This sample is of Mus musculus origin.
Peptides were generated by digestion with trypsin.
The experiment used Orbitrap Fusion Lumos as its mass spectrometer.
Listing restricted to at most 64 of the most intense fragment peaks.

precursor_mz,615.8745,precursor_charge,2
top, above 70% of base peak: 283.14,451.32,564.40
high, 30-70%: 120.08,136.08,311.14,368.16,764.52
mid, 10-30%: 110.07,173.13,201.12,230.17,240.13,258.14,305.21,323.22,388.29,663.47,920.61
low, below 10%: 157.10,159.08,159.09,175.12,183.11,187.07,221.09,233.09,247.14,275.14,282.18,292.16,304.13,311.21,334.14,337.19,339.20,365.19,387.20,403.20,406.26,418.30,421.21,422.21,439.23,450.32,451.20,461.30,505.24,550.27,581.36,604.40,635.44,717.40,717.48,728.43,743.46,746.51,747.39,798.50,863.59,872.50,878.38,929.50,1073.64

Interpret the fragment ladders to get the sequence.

The precursor at m/z 615.8745, charge 2+, has a neutral mass of 1229.734 Da.

y ladder, starting at 19.018 for water plus a proton, read from the C-terminus:
y1 451.32: +432.30 = K(+304.21)
y2 564.40: +113.08 = L/I
y3 663.47: +99.07 = V
y4 764.52: +101.05 = T
y5 863.59: +99.07 = V
y6 920.61: +57.02 = G
MH+ minus the last y ion: 310.13 = possibly F + Y (order not shown)

In the b series, reading runs from the N-terminus and begins at a proton (1.007):
b2 311.14: +310.13 = possibly F + Y (order not shown)
b3 368.16: +57.02 = G

The steps fix [310.13 Da]GVTVLK(+304.21), where a mass stands for residues that they leave open. Mass does not tell L from I, so L stands for either.

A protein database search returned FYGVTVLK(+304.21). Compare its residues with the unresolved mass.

FY weighs 310.132, for the gap of 310.13.
The whole peptide comes to 1229.734 Da, against 1229.734 measured.

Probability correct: 0.99
Fragment matches: y2 at 564.40, y1 at 451.32, a2 at 283.14, imm(F) at 120.08, b3 at 368.16, y4 at 764.52, b2 at 311.14, imm(Y) at 136.08, y3 at 663.47, tag ion at 305.21, int GVT-H2O at 240.13, y6 at 920.61, int GVT at 258.14, int VT at 201.12, int VT-CO at 173.13, int YG at 221.09, b5-H2O at 550.27, int VT-H2O at 183.11, y5 at 863.59, int GV at 157.10, y4-H2O at 746.51, int YGVT at 421.21